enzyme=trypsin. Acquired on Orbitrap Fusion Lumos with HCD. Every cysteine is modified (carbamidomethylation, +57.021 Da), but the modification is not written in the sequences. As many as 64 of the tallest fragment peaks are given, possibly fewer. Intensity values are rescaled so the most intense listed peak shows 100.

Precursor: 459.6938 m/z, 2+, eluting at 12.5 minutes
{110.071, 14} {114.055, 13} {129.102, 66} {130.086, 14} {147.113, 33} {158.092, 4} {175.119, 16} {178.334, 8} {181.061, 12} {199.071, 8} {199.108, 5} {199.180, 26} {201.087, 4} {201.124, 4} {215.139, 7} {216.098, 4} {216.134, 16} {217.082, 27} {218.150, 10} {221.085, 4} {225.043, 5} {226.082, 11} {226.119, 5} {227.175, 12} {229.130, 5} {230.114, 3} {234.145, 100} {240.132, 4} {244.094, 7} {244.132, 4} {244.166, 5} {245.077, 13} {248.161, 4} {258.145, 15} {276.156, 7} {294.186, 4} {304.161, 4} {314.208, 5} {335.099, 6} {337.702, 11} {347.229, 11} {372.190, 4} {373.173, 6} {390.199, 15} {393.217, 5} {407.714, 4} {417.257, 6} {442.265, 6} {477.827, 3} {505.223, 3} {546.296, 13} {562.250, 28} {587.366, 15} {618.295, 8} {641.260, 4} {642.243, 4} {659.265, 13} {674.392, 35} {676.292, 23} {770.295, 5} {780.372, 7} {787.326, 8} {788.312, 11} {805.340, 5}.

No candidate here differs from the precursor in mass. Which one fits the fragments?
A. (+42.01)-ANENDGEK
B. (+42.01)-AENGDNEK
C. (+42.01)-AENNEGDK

The peptide is (+42.01)-AENGDNEK (B).

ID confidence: 0.99
Assigned peaks: b1 = 114.055 | y1-H2O = 129.102 | y1-NH3 = 130.086 | y1 = 147.113 | y2-H2O = 258.145 | y2 = 276.156 | y3-H2O = 372.190 | y3-NH3 = 373.173 | y3 = 390.199 | y4 = 505.223 | y5 = 562.250 | y6-NH3 = 659.265 | y6 = 676.292 | y7-H2O = 787.326 | y7-NH3 = 788.312 | y7 = 805.340